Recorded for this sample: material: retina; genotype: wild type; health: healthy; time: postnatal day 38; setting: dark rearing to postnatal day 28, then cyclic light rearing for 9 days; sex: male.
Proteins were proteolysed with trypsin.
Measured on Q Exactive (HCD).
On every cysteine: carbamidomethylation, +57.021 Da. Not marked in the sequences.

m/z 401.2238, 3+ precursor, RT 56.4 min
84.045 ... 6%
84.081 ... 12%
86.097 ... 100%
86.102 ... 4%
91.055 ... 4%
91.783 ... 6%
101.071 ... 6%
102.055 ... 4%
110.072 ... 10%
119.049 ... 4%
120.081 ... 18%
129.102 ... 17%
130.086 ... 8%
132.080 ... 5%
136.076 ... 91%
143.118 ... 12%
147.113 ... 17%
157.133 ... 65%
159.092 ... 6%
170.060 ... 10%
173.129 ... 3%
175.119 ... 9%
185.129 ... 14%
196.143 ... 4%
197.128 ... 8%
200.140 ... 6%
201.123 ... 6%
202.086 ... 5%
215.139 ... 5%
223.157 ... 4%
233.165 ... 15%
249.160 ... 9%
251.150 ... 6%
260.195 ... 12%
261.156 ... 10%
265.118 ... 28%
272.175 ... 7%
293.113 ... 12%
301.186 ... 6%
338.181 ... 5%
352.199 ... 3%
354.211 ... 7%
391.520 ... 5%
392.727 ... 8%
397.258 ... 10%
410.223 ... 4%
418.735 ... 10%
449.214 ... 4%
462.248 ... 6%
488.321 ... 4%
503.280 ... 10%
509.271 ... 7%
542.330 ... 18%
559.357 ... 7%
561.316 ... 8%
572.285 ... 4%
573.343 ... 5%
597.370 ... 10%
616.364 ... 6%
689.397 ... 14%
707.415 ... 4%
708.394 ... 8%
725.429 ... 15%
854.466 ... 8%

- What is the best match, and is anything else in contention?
  * ALYEQSLHIK - 0.99

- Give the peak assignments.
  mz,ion
84.045,imm(E-H2O)
84.081,imm(K-NH3)
86.097,imm(L/I)
101.071,imm(Q)
102.055,imm(E)
110.072,imm(H)
129.102,y1-H2O
130.086,y1-NH3
136.076,imm(Y)
147.113,y1
157.133,a2
173.129,internal-SL-CO
185.129,b2
201.123,internal-SL
223.157,internal-LH-CO
251.150,internal-LH
260.195,y2
265.118,internal-YE-CO
293.113,internal-YE
338.181,internal-SLH
354.211,y6-H2O²⁺
397.258,y3
418.735,y7-H2O²⁺
509.271,y8²⁺
597.370,y5
707.415,y6-H2O
708.394,y6-NH3
725.429,y6
854.466,y7